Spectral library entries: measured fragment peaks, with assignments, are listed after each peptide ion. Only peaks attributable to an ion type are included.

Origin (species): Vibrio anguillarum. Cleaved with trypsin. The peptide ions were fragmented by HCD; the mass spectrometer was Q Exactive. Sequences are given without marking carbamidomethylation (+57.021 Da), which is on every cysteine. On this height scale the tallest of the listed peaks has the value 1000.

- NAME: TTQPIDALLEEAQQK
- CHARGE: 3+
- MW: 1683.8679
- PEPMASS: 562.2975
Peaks
129.103	1000 "y1-18";
130.087	880 "y1-17";
147.113	514 "y1";
175.108	175 "a2";
185.092	246 "b2-18";
257.161	289 "y2-18";
258.145	690 "y2-17";
275.172	247 "y2";
300.156	219 "int(IDA)";
313.150	186 "b3-18";
326.171	776 "int(PID)";
386.203	212 "y3-17";
397.208	172 "int(PIDA)";
403.231	182 "y3";
474.269	271 "y4";
603.309	564 "y5";
732.354	550 "y6"
How sure: 99%